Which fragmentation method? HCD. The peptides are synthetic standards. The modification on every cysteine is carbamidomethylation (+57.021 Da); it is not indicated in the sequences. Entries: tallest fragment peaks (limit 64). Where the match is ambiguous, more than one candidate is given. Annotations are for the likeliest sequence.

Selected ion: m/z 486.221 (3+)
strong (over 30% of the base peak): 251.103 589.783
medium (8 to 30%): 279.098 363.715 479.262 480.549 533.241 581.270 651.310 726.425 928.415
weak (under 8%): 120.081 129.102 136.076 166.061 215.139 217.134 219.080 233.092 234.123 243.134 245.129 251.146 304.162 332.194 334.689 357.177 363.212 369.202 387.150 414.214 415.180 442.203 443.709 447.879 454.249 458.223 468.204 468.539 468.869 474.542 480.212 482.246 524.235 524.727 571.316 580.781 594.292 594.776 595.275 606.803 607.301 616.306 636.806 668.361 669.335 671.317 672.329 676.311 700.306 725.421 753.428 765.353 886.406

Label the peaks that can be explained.
332.194 → y3
479.262 → y4
594.292 → y5
651.310 → y6
765.353 → y7
928.415 → y8
533.241 → y9++
589.783 → y10++
671.317 → y11++
447.879 → y11+++
279.098 → b2
129.102 → y1-H2O
524.235 → y9-H2O++
524.727 → y9-NH3++
580.781 → y10-H2O++
581.270 → y10-NH3++
251.103 → a2
480.549 → p-NH3+++
414.214 → internal YIH
120.081 → imm. F
136.076 → imm. Y

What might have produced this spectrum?
DYIHYNGDFNAK
Estimated confidence: 0.99